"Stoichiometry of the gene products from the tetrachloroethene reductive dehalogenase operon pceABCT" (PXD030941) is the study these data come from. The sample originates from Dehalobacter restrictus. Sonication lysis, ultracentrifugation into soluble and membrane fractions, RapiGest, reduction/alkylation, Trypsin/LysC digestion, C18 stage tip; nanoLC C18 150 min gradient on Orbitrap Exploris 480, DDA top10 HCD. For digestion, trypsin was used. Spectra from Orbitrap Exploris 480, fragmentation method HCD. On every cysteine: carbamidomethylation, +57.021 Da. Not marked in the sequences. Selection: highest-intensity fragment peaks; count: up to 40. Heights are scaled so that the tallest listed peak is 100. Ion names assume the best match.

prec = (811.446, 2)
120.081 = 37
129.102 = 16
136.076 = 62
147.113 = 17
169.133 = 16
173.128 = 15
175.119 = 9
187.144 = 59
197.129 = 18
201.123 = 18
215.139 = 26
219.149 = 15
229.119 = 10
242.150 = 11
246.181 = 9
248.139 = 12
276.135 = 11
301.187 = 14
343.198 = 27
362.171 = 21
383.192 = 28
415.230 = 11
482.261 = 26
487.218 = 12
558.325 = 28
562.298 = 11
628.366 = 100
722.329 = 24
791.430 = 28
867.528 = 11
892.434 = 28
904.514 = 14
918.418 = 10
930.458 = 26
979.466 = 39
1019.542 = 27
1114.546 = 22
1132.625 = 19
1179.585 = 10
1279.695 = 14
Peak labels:
ion	m/z
y_1 +K	147.11
y_2 +V	246.18
y_6	628.37
y_7 +Y	791.43
y_8 +L	904.51
y_9 +D	1019.54
y_10 +L	1132.63
y_11 +F	1279.70
b_2 +TI	215.14
b_3 +Q	343.20
y_1-H2O	129.10
b_2-H2O	197.13
a_2	187.14
LD-CO internal	201.12
LD internal	229.12
IQ internal	242.15
QF-CO internal	248.14
QF internal	276.14
PGLD internal	383.19
PGLDV internal	482.26
immonium F	120.08
immonium Y	136.08
Interpretation: TIQFLDLYPGLDVK (confident)
Modified residues: none; Elemental formula: C77H120N16O22; Matched intensity: 65%; Protein's organism: Dehalobacter restrictus